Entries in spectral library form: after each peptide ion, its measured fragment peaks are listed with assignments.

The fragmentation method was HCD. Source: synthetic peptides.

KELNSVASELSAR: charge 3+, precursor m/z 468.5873
[
120.0803 / 0.03
129.1022 / 0.07
159.0764 / 0.05 "internal-AS"
159.1121 / 0.03
171.1126 / 0.03 "internal-VA"
175.1187 / 0.09 "y(1)"
189.0869 / 0.08 "internal-SE-28"
199.0711 / 0.05 "internal-SE-18"
217.0820 / 0.14 "internal-SE"
223.6392 / 0.04 "y(4)^2+"
246.1556 / 0.08 "y(2)"
270.1080 / 0.04
272.6566 / 0.05
277.6495 / 0.05 "b(5)-18^2+"
286.1631 / 0.10
286.6594 / 0.06
304.6737 / 0.03
313.1862 / 0.09
313.6808 / 0.07
322.1913 / 0.13
327.1870 / 0.06 "b(6)-18^2+"
327.6841 / 0.03
331.6760 / 0.07 "y(6)^2+"
333.1877 / 0.50 "y(3)"
336.1886 / 0.08 "b(6)^2+"
345.1762 / 0.03 "internal-SVAS"
358.1911 / 0.06 "y(7)-18^2+"
371.2291 / 0.04 "b(3)"
371.7070 / 0.03 "b(7)^2+"
411.2187 / 0.03
411.7155 / 0.09
429.2490 / 0.03 "y(4)-17"
446.2719 / 0.80 "y(4)"
456.5811 / 0.03
456.9113 / 0.04
462.5859 / 0.08 "prec-18^3+"
470.7383 / 0.03 "b(9)-18^2+"
471.2415 / 0.03 "b(9)-18^2+ M+1"
485.2733 / 0.06 "b(4)"
537.2671 / 0.05
554.2927 / 0.32 "b(5)-18"
555.2830 / 0.18
557.3034 / 0.05 "y(5)-18"
572.3033 / 0.78 "b(5)"
574.2996 / 0.03
575.3136 / 0.37 "y(5)"
636.3295 / 0.04
643.3735 / 0.03 "a(6)"
644.3360 / 0.07 "y(6)-18"
645.3304 / 0.03
653.3564 / 0.05 "b(6)-18"
654.3463 / 0.08 "b(6)-17"
662.3458 / 0.80 "y(6)"
671.3715 / 0.33 "b(6)"
715.3724 / 0.20 "y(7)-18"
724.3847 / 0.05
725.3765 / 0.06 "b(7)-17"
733.3835 / 1.00 "y(7)"
742.4087 / 0.20 "b(7)"
811.4332 / 0.08 "b(8)-18"
829.4404 / 0.05 "b(8)"
940.4695 / 0.04 "b(9)-18"
941.4593 / 0.03 "b(9)-17"
958.4837 / 0.13 "b(9)"
]
How sure: 0.99